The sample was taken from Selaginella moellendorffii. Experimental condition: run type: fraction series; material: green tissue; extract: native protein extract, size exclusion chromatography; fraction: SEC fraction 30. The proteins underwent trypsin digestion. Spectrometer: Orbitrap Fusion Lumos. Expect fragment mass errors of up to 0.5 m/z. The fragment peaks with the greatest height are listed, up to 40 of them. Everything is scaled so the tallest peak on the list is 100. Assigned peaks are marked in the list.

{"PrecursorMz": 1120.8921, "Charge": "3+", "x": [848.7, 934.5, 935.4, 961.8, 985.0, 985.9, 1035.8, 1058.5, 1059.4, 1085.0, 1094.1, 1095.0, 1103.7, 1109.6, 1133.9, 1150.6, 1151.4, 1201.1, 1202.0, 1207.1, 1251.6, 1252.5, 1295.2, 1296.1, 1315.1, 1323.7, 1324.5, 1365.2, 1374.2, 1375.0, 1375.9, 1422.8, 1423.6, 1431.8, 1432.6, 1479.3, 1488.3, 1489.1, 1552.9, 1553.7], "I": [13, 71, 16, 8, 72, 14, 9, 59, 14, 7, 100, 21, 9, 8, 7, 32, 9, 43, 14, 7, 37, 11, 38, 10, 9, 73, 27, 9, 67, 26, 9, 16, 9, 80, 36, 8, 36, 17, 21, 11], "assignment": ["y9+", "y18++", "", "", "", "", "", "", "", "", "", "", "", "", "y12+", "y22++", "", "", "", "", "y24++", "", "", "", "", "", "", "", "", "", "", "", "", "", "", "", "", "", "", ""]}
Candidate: WAELDTGSTTLAFTPLEQHETAITGGVQTASK
How sure: 60%
Other possibilities: other, probability 40%
Precursor neutral mass: 3359.654 Da